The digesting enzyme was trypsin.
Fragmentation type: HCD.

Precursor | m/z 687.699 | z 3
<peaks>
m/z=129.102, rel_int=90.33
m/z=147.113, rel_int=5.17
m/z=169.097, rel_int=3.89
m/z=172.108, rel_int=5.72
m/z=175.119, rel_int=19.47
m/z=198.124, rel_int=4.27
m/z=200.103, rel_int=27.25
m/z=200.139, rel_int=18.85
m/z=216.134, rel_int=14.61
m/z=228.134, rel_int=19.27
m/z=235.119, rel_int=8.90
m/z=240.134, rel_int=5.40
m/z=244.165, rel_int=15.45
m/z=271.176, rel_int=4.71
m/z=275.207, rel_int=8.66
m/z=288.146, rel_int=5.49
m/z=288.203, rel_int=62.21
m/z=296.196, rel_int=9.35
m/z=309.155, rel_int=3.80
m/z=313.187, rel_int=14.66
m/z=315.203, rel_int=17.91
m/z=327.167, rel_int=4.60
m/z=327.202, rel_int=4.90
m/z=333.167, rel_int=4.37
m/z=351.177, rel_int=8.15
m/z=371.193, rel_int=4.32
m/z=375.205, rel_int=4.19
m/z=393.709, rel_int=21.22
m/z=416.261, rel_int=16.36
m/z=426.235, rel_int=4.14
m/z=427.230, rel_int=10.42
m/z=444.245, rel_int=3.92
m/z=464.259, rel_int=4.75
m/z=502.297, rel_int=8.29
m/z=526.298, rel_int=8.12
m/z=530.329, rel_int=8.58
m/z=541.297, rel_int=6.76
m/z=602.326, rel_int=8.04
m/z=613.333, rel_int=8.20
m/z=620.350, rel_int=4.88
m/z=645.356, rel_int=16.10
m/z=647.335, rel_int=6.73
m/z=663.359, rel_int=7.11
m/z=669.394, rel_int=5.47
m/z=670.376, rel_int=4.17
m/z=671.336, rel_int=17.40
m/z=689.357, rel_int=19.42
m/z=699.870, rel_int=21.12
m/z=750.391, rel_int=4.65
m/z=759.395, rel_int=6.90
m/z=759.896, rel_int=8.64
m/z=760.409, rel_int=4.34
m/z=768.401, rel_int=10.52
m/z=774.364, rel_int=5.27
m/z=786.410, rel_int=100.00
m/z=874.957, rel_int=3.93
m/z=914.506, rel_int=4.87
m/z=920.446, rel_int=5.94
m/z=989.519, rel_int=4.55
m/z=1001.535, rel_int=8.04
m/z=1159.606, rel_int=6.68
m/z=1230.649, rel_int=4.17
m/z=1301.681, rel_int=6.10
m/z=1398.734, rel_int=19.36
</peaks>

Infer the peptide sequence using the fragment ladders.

The 3+ precursor at m/z 687.699 corresponds to a neutral mass of 2060.075 Da.

y ions in order from the C-terminus, measured from water plus a proton (19.018):
y1 175.119: +156.101 = R
y2 288.203: +113.084 = L/I
y3 416.261: +128.058 = Q
y 602.326: +186.065 = perhaps W, or A + D, or E + G (order unknown)
y 689.357: +87.031 = S
y 786.410: +97.053 = P
y 914.506: +128.096 = K
y 1001.535: +87.029 = S
y 1159.606: +158.071 = perhaps A + S, or G + T (order unknown)
y 1230.649: +71.043 = A
y 1301.681: +71.032 = A
y 1398.734: +97.053 = P
From the end of the y ladder to the whole peptide (MH+): 662.35 = an unread stretch

With a proton (1.007) as the starting point, the b ladder from the N-terminus reads:
b2 200.103: +199.096 = perhaps A + Q (order unknown)
b3 313.187: +113.084 = L/I
b4 427.230: +114.043 = N
b5 526.298: +99.068 = V
b6 663.359: +137.061 = H
b7 760.409: +97.050 = P
b 989.519: +229.110 = perhaps Q + T (order unknown)

Given the precursor mass, the b ion at 989.519 and the y ion at 1159.606 break bonds that are 87.04 apart: S
Given the precursor mass, the b ion at 989.519 and the y ion at 1001.535 break bonds that are 71.04 apart: A

The steps fix {199.096}LNVHPAASASKPS{186.065}QLR, where a mass stands for residues that they leave open. Leu and Ile weigh the same, so both are written L.

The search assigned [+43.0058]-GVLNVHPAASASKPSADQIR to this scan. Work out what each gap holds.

[+43.0058]-GV accounts for the 199.096 gap (calc. 199.096).
AD accounts for the 186.065 gap (calc. 186.064).
The whole peptide comes to 2060.076 Da, against 2060.075 measured.

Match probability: 0.99
Ion assignments: 169.097 = PA internal; 172.108 = a2; 175.119 = y1; 198.124 = SK-H2O internal; 200.103 = b2; 200.139 = LN-CO internal; 216.134 = SK internal; 228.134 = LN internal; 235.119 = HP internal; 240.134 = PAA internal; 271.176 = y2-NH3; 288.203 = y2; 313.187 = b3; 327.167 = PAAS internal; 327.202 = VLN internal; 351.177 = NVH internal; 393.709 = y7++; 416.261 = y3; 427.230 = b4; 464.259 = LNVH internal; 526.298 = b5; 602.326 = y5; 663.359 = b6; 689.357 = y6; 699.870 = y14++; 759.395 = y15-H2O++; 759.896 = y15-H2O++ isotope; 760.409 = b7; 768.401 = y15++; 786.410 = y7; 874.957 = y17++; 914.506 = y8; 989.519 = b10; 1001.535 = y9; 1159.606 = y11; 1230.649 = y12; 1301.681 = y13; 1398.734 = y14